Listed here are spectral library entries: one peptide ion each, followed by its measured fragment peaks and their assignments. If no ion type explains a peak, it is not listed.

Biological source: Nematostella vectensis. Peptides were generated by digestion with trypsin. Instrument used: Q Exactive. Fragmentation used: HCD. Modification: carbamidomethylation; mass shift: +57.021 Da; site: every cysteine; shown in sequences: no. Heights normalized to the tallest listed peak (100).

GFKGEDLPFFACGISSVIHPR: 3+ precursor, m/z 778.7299
```text
peak 171.113 5 int. GI
peak 175.119 15 y1
peak 177.102 7 a2
peak 201.123 6 int. IS
peak 217.133 10 int. PF-CO
peak 218.059 7 int. CG
peak 245.128 12 int. PF
peak 272.172 46 y2
peak 289.096 8 int. ACG
peak 302.098 7 int. GED
peak 331.143 6 int. CGI
peak 392.198 11 y3-NH3
peak 398.228 6 y7^2
peak 409.230 30 y3
peak 422.712 11 b8^2
peak 463.237 7 int. PFFA
peak 519.257 5 b5
peak 522.315 27 y4
peak 563.297 7 y10^2
peak 569.778 5 b10^2
peak 621.384 13 y5
peak 634.279 6 b6
peak 672.348 4 y12^2
peak 708.415 27 y6
peak 729.357 6 b7-H2O
peak 747.367 29 b7
peak 794.406 12 y14^2
peak 795.446 100 y7
peak 908.537 14 y8
peak 965.554 42 y9
peak 991.490 22 b9
peak 1125.582 33 y10
peak 1138.552 8 b10
peak 1196.619 22 y11
peak 1209.593 10 b11
peak 1343.683 8 y12
peak 1426.648 8 b13
peak 1587.808 4 y14
```
Reliability: 99%

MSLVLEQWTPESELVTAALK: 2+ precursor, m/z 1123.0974
```text
peak 159.092 3 immonium W
peak 185.165 4 int. LV-CO
peak 201.069 3 b2-H2O
peak 201.123 4 int. SL
peak 213.159 11 int. LV
peak 219.079 7 b2
peak 243.133 6 int. LE
peak 258.108 7 int. EQ
peak 260.196 4 y2
peak 282.180 3 int. SLV-H2O
peak 300.191 13 int. SLV
peak 314.154 40 b3-H2O
peak 331.234 9 y3
peak 332.164 36 b3
peak 371.192 12 int. LEQ
peak 402.271 4 y4
peak 403.236 18 a4
peak 413.224 3 b4-H2O
peak 413.277 10 int. SLVL
peak 431.233 22 b4
peak 503.320 20 y5
peak 516.322 3 a5
peak 526.303 3 b5-H2O
peak 544.316 8 b5
peak 556.266 3 int. PESEL
peak 602.388 7 y6
peak 673.360 9 b6
peak 715.472 7 y7
peak 783.403 4 b7-H2O
peak 801.414 9 b7
peak 931.546 9 y9
peak 987.499 7 b8
peak 1070.531 8 b9-H2O
peak 1088.545 12 b9
peak 1157.641 100 y11
peak 1258.687 53 y12
peak 1426.752 3 y13-H2O
peak 1444.770 35 y13
peak 1555.795 14 y14-NH3
peak 1572.830 17 y14
peak 1701.880 22 y15
peak 1814.948 10 y16
peak 1815.956 14 y16 13C
```
Reliability: 99%

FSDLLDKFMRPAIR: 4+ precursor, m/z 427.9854
```text
peak 120.081 100 immonium F
peak 175.072 4 int. SD-CO
peak 175.119 9 y1
peak 199.180 4 int. LL-CO
peak 201.123 14 int. DL-CO
peak 203.066 6 int. SD
peak 207.113 5 a2
peak 227.175 3 int. LL
peak 229.118 3 int. DL
peak 235.108 1 b2
peak 244.130 2 int. DK
peak 316.150 5 int. SDL
peak 332.124 1 b3-H2O
peak 350.137 2 b3
peak 416.242 2 y10^3
peak 416.578 2 y10^3 13C
peak 445.755 11 y7^2
peak 453.936 8 y11^3
peak 456.294 6 y4
peak 492.278 4 y12^3
peak 492.612 4 y12^3 13C
peak 501.288 3 y8-NH3^2
peak 509.802 30 y8^2
peak 521.289 9 y13^3
peak 521.622 11 y13^3 13C
peak 558.310 1 y9-H2O^2
peak 558.802 3 y9-NH3^2
peak 567.316 30 y9^2
peak 615.345 3 y10-NH3^2
peak 623.858 35 y10^2
peak 671.893 1 y11-NH3^2
peak 680.399 15 y11^2
peak 726.411 2 y6-NH3
peak 737.917 4 y12^2
peak 873.479 2 y7-NH3
```
Reliability: 99%

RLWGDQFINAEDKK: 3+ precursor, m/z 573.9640
```text
peak 120.081 100 immonium F
peak 129.102 51 y1-H2O
peak 130.086 8 y1-NH3
peak 147.113 41 y1
peak 275.208 25 y2
peak 390.232 14 y3
peak 513.294 8 b4
peak 519.276 8 y4
peak 590.310 14 y5
peak 628.318 40 b5
peak 687.332 17 y6-NH3
peak 704.355 70 y6
peak 756.376 78 b6
peak 875.451 7 a7
peak 903.448 55 b7
peak 964.508 7 y8
```
Reliability: 99%